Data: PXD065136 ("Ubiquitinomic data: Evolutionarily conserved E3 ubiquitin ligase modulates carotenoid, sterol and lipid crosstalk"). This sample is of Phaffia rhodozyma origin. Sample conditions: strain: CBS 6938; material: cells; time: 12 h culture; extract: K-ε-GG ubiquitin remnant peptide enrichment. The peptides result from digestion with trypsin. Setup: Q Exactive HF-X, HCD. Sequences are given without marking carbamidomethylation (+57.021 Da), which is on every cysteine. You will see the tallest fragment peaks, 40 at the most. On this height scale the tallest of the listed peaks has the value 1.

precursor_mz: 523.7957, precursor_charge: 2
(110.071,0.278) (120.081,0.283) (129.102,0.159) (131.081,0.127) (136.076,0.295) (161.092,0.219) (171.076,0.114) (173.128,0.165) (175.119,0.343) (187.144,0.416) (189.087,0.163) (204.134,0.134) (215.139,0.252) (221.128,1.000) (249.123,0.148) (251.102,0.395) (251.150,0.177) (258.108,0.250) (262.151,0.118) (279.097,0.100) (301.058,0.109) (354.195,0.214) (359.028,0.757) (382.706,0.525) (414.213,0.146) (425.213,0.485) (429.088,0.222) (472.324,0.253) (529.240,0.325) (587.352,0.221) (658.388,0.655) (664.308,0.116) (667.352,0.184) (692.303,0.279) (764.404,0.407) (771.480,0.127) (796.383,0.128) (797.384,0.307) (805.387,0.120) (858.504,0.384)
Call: TSSIADLAIR 99%
Calculated mass: 1045.5768 Da | Matched intensity: 23% | Bonds covered: 5 of 9 | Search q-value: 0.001 | Protein match: TATA-binding protein-interacting protein (A0A0F7SP96) | Position in protein: 308-317 | Species: Phaffia rhodozyma | Precursor neutral mass: 1045.577 Da
Assignments: {"a2+": 161.092, "b2-H2O+": 171.076, "y1+": 175.119, "b2+": 189.087, "b3-H2O+": 258.108, "y4+": 472.324, "y5+": 587.352, "y6+": 658.388, "y8+": 858.504}